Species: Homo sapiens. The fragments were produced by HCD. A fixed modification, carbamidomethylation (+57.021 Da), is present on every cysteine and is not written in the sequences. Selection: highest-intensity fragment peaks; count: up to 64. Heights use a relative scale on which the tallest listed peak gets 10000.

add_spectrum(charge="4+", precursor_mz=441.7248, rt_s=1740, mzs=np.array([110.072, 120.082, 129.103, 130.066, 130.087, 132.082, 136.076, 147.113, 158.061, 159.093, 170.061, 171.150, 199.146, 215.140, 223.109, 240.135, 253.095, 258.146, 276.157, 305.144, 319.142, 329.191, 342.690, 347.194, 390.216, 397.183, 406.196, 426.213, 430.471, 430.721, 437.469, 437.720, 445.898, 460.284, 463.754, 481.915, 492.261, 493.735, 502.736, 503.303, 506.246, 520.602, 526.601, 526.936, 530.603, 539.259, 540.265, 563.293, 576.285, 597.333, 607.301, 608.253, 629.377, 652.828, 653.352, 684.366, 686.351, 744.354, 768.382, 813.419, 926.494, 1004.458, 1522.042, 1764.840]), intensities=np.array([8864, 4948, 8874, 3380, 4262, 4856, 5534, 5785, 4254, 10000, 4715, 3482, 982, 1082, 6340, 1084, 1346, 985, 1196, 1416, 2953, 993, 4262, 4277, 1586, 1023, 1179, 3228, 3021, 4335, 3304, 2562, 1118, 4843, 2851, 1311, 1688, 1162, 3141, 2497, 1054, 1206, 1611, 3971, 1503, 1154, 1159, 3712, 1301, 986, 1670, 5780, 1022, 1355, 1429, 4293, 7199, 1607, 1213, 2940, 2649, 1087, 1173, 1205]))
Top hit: WDKDHGVLESHLAEK, probability 0.99
Monoisotopic mass: 1762.8638 Da; Precursor mass error: +3.5 ppm; Matched intensity: 42%; Bond coverage: 9 of 14; Taxon: Homo sapiens; Neutral mass: 1762.870 Da; Residues the ladder does not order: D2-V7
Peak labels: 110.072 is imm. H; 129.103 is y1-H2O; 130.066 is y2-NH3++; 130.087 is y1-NH3; 147.113 is y1; 159.093 is imm. W; 258.146 is y2-H2O; 276.157 is y2; 342.690 is y6++; 347.194 is y3; 437.469 is prec-NH3++++; 437.720 is prec-NH3++++ iso1; 460.284 is y4; 463.754 is y8++; 526.601 is y14+++; 597.333 is y5; 684.366 is y6; 813.419 is y7; 926.494 is y8